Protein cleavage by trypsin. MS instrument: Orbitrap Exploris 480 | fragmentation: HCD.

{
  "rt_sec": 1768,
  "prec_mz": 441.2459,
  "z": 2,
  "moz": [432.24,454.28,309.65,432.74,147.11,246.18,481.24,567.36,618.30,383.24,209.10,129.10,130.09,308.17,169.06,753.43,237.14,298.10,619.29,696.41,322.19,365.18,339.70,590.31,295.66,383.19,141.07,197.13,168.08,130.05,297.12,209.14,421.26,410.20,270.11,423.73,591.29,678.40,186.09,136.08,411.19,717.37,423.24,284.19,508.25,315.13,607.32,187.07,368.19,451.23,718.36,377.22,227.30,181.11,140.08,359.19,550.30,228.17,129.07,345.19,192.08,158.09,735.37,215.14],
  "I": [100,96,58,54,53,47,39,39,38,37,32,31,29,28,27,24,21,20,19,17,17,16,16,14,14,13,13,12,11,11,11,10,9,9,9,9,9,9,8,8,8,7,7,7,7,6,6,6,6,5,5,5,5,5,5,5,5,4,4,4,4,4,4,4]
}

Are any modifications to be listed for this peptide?
Negative.

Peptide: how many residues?
Its length is 8 residues.

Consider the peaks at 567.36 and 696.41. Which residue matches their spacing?
A difference of 129.05 is observed; it matches glutamate (E), residue mass 129.04.

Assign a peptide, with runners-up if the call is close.
QGEIAHVK - 0.99

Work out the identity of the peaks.
p-H2O²⁺ at 432.24 | y4 at 454.28 | b6-H2O²⁺ at 309.65 | p-NH3²⁺ at 432.74 | y1 at 147.11 | y2 at 246.18 | b5-H2O at 481.24 | y5 at 567.36 | b6-H2O at 618.30 | y3 at 383.24 | internal-AH at 209.10 | y1-H2O at 129.10 | y1-NH3 at 130.09 | internal-AHV at 308.17 | b2-NH3 at 169.06 | y7 at 753.43 | internal-HV at 237.14 | b3-NH3 at 298.10 | b6-NH3 at 619.29 | y6 at 696.41 | internal-IAH at 322.19 | y6-H2O²⁺ at 339.70 | b2-H2O at 168.08 | b3-H2O at 297.12 | internal-HV-CO at 209.14 | internal-IAHV at 421.26 | b4-H2O at 410.20 | y6-H2O at 678.40 | b2 at 186.09 | b4-NH3 at 411.19 | b7-H2O at 717.37 | y5²⁺ at 284.19 | b3 at 315.13 | internal-GE at 187.07 | b7²⁺ at 368.19 | internal-EIAH at 451.23 | b7-NH3 at 718.36 | y7²⁺ at 377.22 | internal-AH-CO at 181.11 | b7-H2O²⁺ at 359.19 | y2-H2O at 228.17 | a2 at 158.09 | b7 at 735.37

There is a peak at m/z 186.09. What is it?
The peak at m/z 186.09 is assigned to b2, which represents the first 2 residues (QG), charge 1+.

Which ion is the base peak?
The ion p-H2O²⁺ accounts for m/z 432.24: the whole peptide after loss of water.